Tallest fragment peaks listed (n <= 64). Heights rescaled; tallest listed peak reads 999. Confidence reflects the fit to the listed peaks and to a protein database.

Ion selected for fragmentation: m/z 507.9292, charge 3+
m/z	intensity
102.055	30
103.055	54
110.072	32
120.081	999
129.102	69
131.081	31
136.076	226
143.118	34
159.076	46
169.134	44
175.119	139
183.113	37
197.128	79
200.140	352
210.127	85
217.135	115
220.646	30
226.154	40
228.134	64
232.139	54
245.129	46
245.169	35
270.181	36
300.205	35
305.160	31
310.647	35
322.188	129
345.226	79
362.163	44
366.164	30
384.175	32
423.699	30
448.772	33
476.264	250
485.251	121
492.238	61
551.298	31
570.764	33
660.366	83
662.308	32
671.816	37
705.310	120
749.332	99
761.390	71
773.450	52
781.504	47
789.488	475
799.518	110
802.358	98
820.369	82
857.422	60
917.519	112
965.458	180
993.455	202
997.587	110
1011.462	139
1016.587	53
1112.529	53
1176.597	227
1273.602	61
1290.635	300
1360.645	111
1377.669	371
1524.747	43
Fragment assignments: {"y1": 175.12, "y2": 232.14, "y3": 345.23, "y4": 476.26, "b6": 662.31, "b7": 761.39, "b12": 1290.64, "b12-NH3": 1273.60, "imm(E)": 102.06, "imm(Y)": 136.08}
Peptide: LAEQYGVDGIMIGR - 90%
PTMs: none
Formula: C66H108N18O21S
Calculated mass: 1520.7657 Da
Matched intensity: 18%
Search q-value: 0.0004
Source protein: Probable tRNA-dihydrouridine synthase 2 (dus2, O31546)
Taxon: Bacillus subtilis

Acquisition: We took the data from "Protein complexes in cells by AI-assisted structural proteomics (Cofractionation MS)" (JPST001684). The sample was obtained from Bacillus subtilis subsp. subtilis str. 168. Sample conditions: strain: 168. Digestion enzyme: trypsin. Instrument for these spectra: Q Exactive.